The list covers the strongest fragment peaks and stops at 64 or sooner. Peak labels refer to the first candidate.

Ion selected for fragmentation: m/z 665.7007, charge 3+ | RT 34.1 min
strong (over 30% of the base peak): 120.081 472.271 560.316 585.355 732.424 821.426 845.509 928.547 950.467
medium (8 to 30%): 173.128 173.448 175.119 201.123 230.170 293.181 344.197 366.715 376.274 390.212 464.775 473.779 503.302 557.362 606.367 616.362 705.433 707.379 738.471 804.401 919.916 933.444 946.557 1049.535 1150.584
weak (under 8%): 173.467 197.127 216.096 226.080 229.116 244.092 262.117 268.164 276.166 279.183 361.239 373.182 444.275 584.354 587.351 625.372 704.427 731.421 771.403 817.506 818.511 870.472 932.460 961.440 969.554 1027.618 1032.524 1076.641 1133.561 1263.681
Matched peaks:
y1: 175.12
y2: 276.17
y3: 390.21
y5: 560.32
y6: 707.38
y7: 821.43
y8: 950.47
y9: 1049.54
y10: 1150.58
y11: 1263.68
b2: 472.27
b3: 585.36
b4: 732.42
b5: 845.51
b6: 946.56
y3-NH3: 373.18
y7-NH3: 804.40
y8-H2O: 932.46
y8-NH3: 933.44
y10-NH3: 1133.56
b6-H2O: 928.55
b7-H2O: 1027.62
a2: 444.28
a3: 557.36
a4: 704.43
internal-TV-CO: 173.13
internal-TV: 201.12
internal-NT: 216.10
internal-EN-H2O: 226.08
internal-VE: 229.12
internal-EN: 244.09
internal-NF: 262.12
imm F: 120.08
whole tag: 230.17
Hits: {"[TMT6plex]-NQIFITVENFGLNTR": "firm"}
Formula: C87[13C]4H144N23[15N]O26; Cleavages seen: 12 of 14; Protein's organism: Arabidopsis thaliana; Residues whose order the peaks leave open: N1-Q2, G11-L12

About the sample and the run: Organism of origin: Arabidopsis thaliana. Sample details: material: seedling. Digestion: trypsin. The spectra come from Q Exactive, and fragmentation was by HCD.